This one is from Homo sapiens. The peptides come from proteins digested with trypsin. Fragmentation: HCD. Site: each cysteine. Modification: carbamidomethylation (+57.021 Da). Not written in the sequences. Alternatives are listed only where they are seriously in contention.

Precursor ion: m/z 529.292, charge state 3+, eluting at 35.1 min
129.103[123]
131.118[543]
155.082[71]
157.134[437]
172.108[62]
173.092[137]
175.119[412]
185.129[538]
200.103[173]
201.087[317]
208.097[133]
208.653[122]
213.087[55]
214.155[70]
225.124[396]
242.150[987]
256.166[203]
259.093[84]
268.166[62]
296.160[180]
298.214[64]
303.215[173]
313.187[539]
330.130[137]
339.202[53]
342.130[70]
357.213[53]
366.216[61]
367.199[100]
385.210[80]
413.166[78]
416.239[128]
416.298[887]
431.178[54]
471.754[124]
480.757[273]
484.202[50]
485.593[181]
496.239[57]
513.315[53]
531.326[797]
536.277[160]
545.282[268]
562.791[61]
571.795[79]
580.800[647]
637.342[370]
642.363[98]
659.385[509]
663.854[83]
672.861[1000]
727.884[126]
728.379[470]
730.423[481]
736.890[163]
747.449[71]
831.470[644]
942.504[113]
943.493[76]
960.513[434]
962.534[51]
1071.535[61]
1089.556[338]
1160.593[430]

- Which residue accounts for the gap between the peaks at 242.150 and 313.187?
  The gap comes to 71.037. The residue that fits is alanine (A), residue mass 71.037.

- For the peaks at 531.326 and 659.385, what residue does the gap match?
  Delta = 128.059; match: glutamine (Q) (residue mass 128.059).

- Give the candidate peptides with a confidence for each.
  IQALAEETAQN[+0.9840]LKR
Reliability: 0.98

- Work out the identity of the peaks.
  y12++ (672.861); b2 (242.150); y3 (416.298); y4 (531.326); y10++ (580.800); y7 (831.470); b3 (313.187); internal AL (185.129); y5 (659.385); y6 (730.423); y13-NH3++ (728.379); internal AL-CO (157.134); y8 (960.513); y10 (1160.593); y1 (175.119); b2-NH3 (225.124); y11++ (637.342); y9 (1089.556); internal AE (201.087); y8++ (480.757); y9++ (545.282); internal ALA (256.166); b3-NH3 (296.160); y2 (303.215); internal QA (200.103); y13++ (736.890); y9-H2O++ (536.277); internal AEE (330.130); internal TA (173.092); y7++ (416.239); y13-H2O++ (727.884); y8-H2O++ (471.754); y3++ (208.653); y8-H2O (942.504); y5-NH3 (642.363); internal EE (259.093); y12-H2O++ (663.854); internal ALAE (385.210); y10-H2O++ (571.795); y8-NH3 (943.493); internal TA-H2O (155.082); a2 (214.155); internal QA-CO (172.108); y9-H2O (1071.535); internal AEET (431.178); internal N[+0.9840]LK (357.213); y4-H2O (513.315)

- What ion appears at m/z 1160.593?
  Peak m/z 1160.593 -> y10: the last 10 residues (AEETAQNLKR), charge 1+.

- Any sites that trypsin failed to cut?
  After K13; 1 in total.

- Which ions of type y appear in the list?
  y1, y2, y3, y4, y5, y6, y7, y8, y9, y10, y11, y12 and y13.

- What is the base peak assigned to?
  The peak at m/z 672.861 is assigned to y12++, which represents the last 12 residues (ALAEETAQNLKR), charge 2+.